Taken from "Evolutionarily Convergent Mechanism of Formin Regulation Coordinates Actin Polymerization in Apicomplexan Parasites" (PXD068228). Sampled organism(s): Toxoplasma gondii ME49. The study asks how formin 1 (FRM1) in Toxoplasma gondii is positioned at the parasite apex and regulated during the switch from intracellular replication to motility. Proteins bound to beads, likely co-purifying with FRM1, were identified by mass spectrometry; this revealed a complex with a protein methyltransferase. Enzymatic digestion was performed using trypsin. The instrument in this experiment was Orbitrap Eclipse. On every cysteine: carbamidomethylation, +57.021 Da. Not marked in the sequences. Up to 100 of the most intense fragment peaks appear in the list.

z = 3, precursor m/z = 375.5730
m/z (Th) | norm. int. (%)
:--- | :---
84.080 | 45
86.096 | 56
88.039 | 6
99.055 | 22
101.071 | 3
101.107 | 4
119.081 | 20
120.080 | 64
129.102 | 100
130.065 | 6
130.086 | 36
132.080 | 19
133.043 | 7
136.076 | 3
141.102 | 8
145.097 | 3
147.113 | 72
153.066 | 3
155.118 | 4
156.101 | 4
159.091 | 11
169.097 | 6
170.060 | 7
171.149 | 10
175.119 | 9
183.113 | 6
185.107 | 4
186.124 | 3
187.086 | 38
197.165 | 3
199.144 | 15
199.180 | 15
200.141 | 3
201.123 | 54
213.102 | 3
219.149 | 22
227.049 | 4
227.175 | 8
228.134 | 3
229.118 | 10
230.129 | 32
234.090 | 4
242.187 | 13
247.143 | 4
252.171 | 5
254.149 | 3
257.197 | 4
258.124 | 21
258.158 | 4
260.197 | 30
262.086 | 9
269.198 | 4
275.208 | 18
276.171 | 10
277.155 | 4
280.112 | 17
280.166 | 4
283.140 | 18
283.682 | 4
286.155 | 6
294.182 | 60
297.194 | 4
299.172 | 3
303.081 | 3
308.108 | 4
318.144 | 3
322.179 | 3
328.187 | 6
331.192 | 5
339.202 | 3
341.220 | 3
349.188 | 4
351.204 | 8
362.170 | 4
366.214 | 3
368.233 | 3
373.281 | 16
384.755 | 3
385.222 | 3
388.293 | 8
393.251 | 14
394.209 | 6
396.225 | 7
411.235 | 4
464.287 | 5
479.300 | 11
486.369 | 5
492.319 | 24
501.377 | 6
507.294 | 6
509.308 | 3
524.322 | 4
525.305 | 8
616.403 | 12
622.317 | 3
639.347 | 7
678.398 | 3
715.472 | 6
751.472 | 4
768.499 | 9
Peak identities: 147.11 [y1], 260.20 [y2], 373.28 [y3], 486.37 [y4], 768.50 [y7], 384.76 [y7^2], 229.12 [b2], 525.31 [b5], 639.35 [b6], 129.10 [y1-H2O], 130.09 [y1-NH3], 242.19 [y2-H2O], 751.47 [y7-NH3], 339.20 [b3-H2O], 507.29 [b5-H2O], 254.15 [b5-H2O^2], 622.32 [b6-NH3], 88.04 [a1], 201.12 [a2], 283.14 [internal PAN], 297.19 [internal KPA], 299.17 [internal ANI], 341.22 [internal NIL], 396.23 [internal PANI], 411.24 [internal KPAN], 509.31 [internal PANIL], 84.08 [imm(K-NH3)], 86.10 [imm(L/I)], 101.11 [imm(K)]
Call: DLKPANILLK [0.99]
Elemental formula: C52H93N13O14; Calculated mass: 1123.6965 Da; Precursor mass error: +0.6 ppm; Intensity explained: 43%; Cleavages seen: 7 of 9; From protein: Tyrosine kinase-like (TKL) protein (TGME49_301270, A0A125YK18); Organism: Toxoplasma gondii; Neutral mass: 1123.697 Da; Order not shown by the fragments: D1-L2, P4-A5
Probably co-isolated: TCFVDLLKK, 3+, precursor 375.21. Ions: 262.09 [b2], 275.21 [y2], 388.29 [y3], 501.38 [y4], 616.40 [y5], 715.47 [y6]